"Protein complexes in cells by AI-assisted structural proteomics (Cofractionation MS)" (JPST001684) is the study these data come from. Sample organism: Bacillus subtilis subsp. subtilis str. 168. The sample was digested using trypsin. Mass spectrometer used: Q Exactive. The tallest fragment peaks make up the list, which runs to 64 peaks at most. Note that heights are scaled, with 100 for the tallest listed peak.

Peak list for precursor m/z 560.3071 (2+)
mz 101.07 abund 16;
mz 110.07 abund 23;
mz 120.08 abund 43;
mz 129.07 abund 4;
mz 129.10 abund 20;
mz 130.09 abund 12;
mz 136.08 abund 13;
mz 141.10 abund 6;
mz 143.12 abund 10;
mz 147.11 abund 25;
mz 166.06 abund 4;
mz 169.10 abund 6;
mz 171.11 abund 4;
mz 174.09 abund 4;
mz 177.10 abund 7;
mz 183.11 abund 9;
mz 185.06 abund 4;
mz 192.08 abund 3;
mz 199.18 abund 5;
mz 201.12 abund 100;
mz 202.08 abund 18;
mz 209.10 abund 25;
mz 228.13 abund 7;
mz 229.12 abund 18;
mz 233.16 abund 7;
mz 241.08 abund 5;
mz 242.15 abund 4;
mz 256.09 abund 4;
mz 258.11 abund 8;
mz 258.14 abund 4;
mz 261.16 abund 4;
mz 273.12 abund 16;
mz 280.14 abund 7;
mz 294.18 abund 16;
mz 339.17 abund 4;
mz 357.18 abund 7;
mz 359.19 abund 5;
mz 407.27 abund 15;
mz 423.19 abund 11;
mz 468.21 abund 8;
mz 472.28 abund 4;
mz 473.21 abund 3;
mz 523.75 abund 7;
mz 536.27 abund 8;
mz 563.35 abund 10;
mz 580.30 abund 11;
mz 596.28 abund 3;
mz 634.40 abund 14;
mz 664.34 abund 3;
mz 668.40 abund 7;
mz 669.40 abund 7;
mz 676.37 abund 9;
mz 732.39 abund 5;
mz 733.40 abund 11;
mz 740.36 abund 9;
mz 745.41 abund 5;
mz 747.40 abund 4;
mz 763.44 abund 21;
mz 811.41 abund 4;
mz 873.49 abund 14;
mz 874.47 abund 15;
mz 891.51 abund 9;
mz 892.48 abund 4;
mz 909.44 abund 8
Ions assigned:
| m/z | ion |
|---|---|
| 101.07 | imm Q |
| 120.08 | imm F |
| 129.07 | int AG |
| 129.10 | y_1-H2O |
| 130.09 | y_1-NH3 |
| 147.11 | y_1 |
| 201.12 | a_2 |
| 228.13 | int AGV |
| 229.12 | b_2 |
| 233.16 | int LF-CO |
| 242.15 | int LQ |
| 258.11 | int QE |
| 261.16 | int LF |
| 294.18 | y_2 |
| 339.17 | b_3-H2O |
| 357.18 | b_3 |
| 407.27 | y_3 |
| 468.21 | b_4-H2O |
| 563.35 | y_5 |
| 634.40 | y_6 |
| 763.44 | y_7 |
| 873.49 | y_8-H2O |
| 874.47 | y_8-NH3 |
Best hit: DLQEAGVLFK [0.99]
Calculated mass: 1118.5972 Da
Bond coverage: 7 of 9
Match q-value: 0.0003
Protein match: Valine--tRNA ligase (valS, Q05873)
Residues: 329-338
Species: Bacillus subtilis
Precursor neutral mass: 1118.600 Da